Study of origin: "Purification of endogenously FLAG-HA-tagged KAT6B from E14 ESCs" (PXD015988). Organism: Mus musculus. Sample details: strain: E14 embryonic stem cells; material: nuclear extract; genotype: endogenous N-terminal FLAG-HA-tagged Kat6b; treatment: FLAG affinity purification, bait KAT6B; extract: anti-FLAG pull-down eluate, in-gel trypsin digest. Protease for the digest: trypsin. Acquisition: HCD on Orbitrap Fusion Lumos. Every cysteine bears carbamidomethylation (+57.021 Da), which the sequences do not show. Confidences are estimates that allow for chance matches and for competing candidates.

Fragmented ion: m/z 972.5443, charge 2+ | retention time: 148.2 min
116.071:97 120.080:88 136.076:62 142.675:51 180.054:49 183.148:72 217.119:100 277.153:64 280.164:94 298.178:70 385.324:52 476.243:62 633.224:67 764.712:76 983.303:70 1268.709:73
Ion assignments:
- 116.071: y1 +P
- 217.119: y2 +T
- 277.153: b2 +YL
- 1268.709: b13-H2O
- 280.164: internal PIS-H2O
- 298.178: internal PIS
- 136.076: imm(Y)
Putative peptide: YLIGAAPVAYGLPISLQTP
P(correct): 60%